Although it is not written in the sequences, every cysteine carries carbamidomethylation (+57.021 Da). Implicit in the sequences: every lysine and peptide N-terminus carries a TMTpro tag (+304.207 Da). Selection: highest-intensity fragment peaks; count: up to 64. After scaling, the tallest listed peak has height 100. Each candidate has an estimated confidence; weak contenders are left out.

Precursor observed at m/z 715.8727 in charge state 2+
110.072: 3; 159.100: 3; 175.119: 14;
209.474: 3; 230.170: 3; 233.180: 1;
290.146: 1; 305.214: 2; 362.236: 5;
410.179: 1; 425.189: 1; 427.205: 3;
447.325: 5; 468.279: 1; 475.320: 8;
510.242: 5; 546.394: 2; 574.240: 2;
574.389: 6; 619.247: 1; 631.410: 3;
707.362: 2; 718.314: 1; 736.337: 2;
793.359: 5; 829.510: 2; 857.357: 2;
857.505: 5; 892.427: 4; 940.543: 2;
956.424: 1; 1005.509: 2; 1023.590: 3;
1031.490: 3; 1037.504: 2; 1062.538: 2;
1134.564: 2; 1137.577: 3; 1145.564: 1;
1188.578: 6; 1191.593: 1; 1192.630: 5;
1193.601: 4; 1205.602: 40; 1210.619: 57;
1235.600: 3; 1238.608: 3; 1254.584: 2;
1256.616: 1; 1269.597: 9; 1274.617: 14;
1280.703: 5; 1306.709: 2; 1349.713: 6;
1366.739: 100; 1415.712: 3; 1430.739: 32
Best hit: GIVGPEM(ox)HDR (firm)
Formula: C54[13C]7H100N16[15N]2O19S
Calculated mass: 1429.7308 Da
Mass error: +0.0 ppm
Bond coverage: 8 of 9
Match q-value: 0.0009
Taxon: Python bivittatus
Residues whose order the peaks leave open: P5-E6
Ions assigned: 110.072 = imm. H; 175.119 = y1; 290.146 = y2; 305.214 = cleaved tag; 362.236 = b1; 410.179 = y3-17; 427.205 = y3; 447.325 = a2; 475.320 = b2; 510.242 = y4-64; 546.394 = a3; 574.240 = y4; 574.389 = b3; 631.410 = b4; 707.362 = precursor-17^2; 736.337 = y6-64; 793.359 = y7-64; 829.510 = a6; 857.357 = y7; 857.505 = b6; 892.427 = y8-64; 940.543 = b7-64; 956.424 = y8; 1005.509 = y9-64; 1192.630 = b9-64; 1238.608 = b9-18; 1256.616 = b9; 1430.739 = precursor

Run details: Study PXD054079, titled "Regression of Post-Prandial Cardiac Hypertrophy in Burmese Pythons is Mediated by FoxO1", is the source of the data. The sample material stems from Python bivittatus. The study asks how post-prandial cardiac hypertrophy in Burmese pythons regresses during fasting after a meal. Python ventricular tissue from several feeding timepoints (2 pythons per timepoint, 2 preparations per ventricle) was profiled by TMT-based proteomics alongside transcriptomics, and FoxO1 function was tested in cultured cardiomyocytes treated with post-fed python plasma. The sample: material: heart ventricle tissue; mixed: pooled feeding timepoints (TMT multiplex). The proteins were cleaved with trypsin. For these measurements the instrument was Q Exactive HF-X. Multiply charged fragments may be listed at their singly charged m/z, since the data were charge-deconvoluted.